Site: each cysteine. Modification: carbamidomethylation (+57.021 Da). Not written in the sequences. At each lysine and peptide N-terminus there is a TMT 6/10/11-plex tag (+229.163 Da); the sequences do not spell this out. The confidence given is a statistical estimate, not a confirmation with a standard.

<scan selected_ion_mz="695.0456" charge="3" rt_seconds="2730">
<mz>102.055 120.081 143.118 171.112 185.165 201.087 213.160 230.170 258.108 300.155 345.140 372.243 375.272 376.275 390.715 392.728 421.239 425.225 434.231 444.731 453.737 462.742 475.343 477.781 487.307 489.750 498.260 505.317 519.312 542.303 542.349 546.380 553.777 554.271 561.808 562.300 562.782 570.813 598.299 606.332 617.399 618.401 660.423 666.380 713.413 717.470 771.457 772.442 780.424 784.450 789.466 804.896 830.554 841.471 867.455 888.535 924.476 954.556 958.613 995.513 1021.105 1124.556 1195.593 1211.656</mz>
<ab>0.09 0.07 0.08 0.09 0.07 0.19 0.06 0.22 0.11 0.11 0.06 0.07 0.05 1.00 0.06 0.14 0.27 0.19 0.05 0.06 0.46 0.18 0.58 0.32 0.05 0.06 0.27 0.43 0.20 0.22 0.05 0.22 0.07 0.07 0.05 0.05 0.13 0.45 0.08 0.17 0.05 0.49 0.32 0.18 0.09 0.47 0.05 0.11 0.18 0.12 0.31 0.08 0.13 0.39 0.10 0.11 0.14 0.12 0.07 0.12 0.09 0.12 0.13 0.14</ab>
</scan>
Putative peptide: AAFFNSGAEAVENAVK
Posterior probability: 99%
Mods: only the fixed ones
Calculated mass: 2082.1151 Da
Intensity explained: 41%
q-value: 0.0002
Species: Oceanidesulfovibrio marinus
Fragment annotation: imm(E) at 102.06 | imm(F) at 120.08 | tag ion at 230.17 | internal GAE at 258.11 | internal EAV at 300.16 | internal SGAE at 345.14 | b2+ at 372.24 | y1+ at 376.28 | y2+ at 475.34 | b3+ at 519.31 | y3+ at 546.38 | y4+ at 660.42 | b4+ at 666.38 | y5-H2O+ at 771.46 | y5-NH3+ at 772.44 | b5+ at 780.42 | y5+ at 789.47 | b6+ at 867.46 | y6+ at 888.54 | b7+ at 924.48 | b8+ at 995.51 | b9+ at 1124.56 | b10+ at 1195.59

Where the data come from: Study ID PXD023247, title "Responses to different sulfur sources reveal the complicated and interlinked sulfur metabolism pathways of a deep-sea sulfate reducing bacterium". Sample species: Oceanidesulfovibrio marinus. The sample: run type: fraction series; strain: CS1; material: cells. Digestion of the proteins employed trypsin. Setup: Q Exactive Plus, HCD.